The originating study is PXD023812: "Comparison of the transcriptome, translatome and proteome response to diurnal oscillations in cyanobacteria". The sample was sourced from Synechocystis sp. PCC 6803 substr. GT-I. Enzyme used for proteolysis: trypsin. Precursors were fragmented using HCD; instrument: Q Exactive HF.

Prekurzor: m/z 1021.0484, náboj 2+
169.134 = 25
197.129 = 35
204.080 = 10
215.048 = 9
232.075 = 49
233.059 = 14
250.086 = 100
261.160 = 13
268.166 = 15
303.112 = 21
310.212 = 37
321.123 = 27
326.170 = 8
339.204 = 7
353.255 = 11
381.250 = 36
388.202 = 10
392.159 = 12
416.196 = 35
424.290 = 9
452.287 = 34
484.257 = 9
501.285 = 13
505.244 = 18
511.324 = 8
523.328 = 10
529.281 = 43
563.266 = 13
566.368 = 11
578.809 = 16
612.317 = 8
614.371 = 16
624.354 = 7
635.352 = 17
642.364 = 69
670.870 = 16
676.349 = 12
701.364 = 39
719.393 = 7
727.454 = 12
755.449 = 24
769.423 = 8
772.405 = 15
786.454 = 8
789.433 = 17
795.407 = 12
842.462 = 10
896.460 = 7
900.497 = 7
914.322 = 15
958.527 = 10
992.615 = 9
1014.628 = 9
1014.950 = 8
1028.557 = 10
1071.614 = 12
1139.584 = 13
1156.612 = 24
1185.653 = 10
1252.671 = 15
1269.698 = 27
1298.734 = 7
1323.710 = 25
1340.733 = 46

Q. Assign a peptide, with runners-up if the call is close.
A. LFLGAGNLNQQIAPVLAAC[Carbamidomethyl]A (prob. 99%)

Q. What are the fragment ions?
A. 250.086 = y2, 321.123 = y3, 392.159 = y4, 505.244 = y5, 701.364 = y7, 772.405 = y8, 261.160 = b2, 786.454 = b8, 900.497 = b9, 1028.557 = b10, 1156.612 = b11, 1269.698 = b12, 1340.733 = b13, 232.075 = y2-H2O, 303.112 = y3-H2O, 769.423 = b8-NH3, 1139.584 = b11-NH3, 1252.671 = b12-NH3, 1323.710 = b13-NH3, 268.166 = internal-APV, 310.212 = internal-PVL, 381.250 = internal-IAPV, 416.196 = internal-LAAC[Carbamidomethyl], 452.287 = internal-PVLAA, 612.317 = internal-PVLAAC[Carbamidomethyl]

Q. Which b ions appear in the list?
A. b2, b8, b9, b10, b11, b12 and b13.

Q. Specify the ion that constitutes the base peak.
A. The identity of the m/z 250.086 peak is y2: the last 2 residues (CA), charge 1+.

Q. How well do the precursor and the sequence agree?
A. Taking 1021.0486 as the calculated m/z, the error equals -0.2 ppm.

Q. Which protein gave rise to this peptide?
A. UDP-N-acetylmuramate--L-alanine ligase (murC, P74528), residues 486 to 505.